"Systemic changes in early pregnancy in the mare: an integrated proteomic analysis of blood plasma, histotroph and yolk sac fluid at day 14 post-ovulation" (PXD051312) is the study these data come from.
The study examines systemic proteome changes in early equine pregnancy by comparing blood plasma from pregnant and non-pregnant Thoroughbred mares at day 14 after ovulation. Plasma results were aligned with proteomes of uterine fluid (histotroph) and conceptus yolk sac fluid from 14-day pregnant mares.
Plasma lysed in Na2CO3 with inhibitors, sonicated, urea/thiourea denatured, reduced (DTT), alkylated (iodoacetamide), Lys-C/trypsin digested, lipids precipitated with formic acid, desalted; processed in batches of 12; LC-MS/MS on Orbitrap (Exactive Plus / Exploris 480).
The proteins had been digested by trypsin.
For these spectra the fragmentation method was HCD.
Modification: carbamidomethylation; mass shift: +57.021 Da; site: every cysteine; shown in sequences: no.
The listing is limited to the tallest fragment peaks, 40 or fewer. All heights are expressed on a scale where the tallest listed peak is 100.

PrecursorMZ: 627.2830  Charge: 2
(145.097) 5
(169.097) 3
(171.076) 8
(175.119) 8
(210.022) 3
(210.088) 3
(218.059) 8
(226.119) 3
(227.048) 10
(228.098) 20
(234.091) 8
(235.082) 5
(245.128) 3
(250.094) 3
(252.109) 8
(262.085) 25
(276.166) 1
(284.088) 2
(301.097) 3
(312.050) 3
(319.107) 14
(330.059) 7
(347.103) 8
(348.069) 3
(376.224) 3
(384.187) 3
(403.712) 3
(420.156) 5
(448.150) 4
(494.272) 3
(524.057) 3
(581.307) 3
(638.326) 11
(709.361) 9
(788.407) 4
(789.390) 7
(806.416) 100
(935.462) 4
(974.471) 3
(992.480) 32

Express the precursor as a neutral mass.
1252.551 Da [(m/z − 1.00728) × 2].

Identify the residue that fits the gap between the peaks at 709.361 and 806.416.
The gap comes to 97.055. The residue that fits is proline (P), residue mass 97.053.

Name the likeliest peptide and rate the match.
#1 TCGEPAGSAFTR [high]

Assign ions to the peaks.
y1 at 175.119; y2 at 276.166; y4 at 494.272; y5 at 581.307; y6 at 638.326; y7 at 709.361; y8 at 806.416; y8²⁺ at 403.712; y9 at 935.462; y10 at 992.480; b2 at 262.085; b3 at 319.107; b4 at 448.150; y8-H2O at 788.407; y8-NH3 at 789.390; y10-H2O at 974.471; b3-H2O at 301.097; a2 at 234.091; a4 at 420.156; PA internal at 169.097; CG internal at 218.059; PAG internal at 226.119; CGE internal at 347.103; PAGSA internal at 384.187

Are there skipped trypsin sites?
No site was missed.

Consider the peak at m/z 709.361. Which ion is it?
Identity of m/z 709.361: y7 - the last 7 residues (AGSAFTR), charge 1+.

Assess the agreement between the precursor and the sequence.
With a calculated m/z of 627.2826, the error comes to +0.6 ppm.